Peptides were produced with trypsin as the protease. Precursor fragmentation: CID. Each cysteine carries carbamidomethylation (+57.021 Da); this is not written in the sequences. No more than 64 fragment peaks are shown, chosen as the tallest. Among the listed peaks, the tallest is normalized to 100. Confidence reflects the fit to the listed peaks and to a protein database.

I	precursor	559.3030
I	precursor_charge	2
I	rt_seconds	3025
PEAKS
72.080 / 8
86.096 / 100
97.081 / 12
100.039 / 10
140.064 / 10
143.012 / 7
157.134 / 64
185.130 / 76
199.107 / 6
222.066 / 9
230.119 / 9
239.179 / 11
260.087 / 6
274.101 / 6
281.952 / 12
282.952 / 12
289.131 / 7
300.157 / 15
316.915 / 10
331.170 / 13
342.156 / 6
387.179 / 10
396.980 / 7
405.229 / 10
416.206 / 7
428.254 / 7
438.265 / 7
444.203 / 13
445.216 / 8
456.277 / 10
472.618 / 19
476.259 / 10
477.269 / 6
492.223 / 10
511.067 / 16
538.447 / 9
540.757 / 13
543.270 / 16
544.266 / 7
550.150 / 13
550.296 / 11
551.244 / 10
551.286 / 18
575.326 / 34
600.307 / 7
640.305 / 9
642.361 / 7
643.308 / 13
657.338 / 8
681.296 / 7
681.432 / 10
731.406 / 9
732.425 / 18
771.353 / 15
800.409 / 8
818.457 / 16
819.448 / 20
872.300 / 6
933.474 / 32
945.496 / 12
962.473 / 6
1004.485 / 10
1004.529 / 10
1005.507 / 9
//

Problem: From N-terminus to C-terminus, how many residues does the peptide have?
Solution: The peptide has 11 residues.

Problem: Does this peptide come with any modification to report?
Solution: No.

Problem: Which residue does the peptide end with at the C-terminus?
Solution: Arginine, symbol R.

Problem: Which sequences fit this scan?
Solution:
* IADSGVVAVMR (prob. 99%)

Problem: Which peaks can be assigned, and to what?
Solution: y3 (405.229) | y4 (476.259) | y5 (575.326) | y8 (818.457) | y9 (933.474) | y10 (1004.529) | b2 (185.130) | b3 (300.157) | b5 (444.203) | b6 (543.270) | y2-NH3 (289.131) | a2 (157.134) | precursor-H2O^2 (550.296) | int DSG (260.087) | int ADS (274.101) | immonium V (72.080) | immonium L/I (86.096)

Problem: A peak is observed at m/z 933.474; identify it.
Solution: Ion: y9. m/z: 933.474. Corresponds to the last 9 residues (DSGVVAVMR), charge 1+.

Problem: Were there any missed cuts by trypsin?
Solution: None were missed.